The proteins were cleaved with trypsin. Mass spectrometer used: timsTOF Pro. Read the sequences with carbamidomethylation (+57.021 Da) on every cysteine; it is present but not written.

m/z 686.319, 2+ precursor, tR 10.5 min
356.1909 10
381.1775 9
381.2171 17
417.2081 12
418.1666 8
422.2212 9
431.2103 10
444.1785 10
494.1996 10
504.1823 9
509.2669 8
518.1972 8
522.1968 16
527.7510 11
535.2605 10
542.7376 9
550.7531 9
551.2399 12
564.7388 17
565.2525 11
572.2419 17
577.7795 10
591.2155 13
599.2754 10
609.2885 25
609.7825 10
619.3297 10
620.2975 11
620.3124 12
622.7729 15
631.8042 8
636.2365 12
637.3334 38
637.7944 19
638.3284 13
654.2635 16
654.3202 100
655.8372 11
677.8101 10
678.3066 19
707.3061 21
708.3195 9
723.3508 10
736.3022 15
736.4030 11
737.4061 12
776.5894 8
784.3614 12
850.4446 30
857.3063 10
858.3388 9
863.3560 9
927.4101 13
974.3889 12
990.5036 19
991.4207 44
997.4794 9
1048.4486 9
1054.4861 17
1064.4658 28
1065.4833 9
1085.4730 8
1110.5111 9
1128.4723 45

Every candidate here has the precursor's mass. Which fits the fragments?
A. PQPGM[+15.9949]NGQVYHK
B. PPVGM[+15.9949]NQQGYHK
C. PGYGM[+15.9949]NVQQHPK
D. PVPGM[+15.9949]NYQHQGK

Candidate C: PGYGM[+15.9949]NVQQHPK. Matched b and y fragment ions: 1 for A, 1 for B, 14 for C and 1 for D.

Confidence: 99%
Fragment assignments:
| m/z | ion |
|---|---|
| 356.1909 | int. VQQ |
| 381.2171 | y3 |
| 417.2081 | y7-NH3^2 |
| 494.1996 | a5 |
| 504.1823 | b5-H2O |
| 522.1968 | b5 |
| 527.7510 | y9^2 |
| 564.7388 | b10^2 |
| 572.2419 | b6-CH4SO |
| 609.2885 | y10^2 |
| 620.3124 | y5-NH3 |
| 636.2365 | b6 |
| 637.3334 | y5 |
| 637.7944 | y11^2 |
| 654.3202 | prec-CH4SO^2 |
| 677.8101 | prec-NH3^2 |
| 736.4030 | y6 |
| 850.4446 | y7 |
| 863.3560 | b8 |
| 974.3889 | b9-NH3 |
| 990.5036 | y9-CH4SO |
| 991.4207 | b9 |
| 997.4794 | y8 |
| 1054.4861 | y9 |
| 1128.4723 | b10 |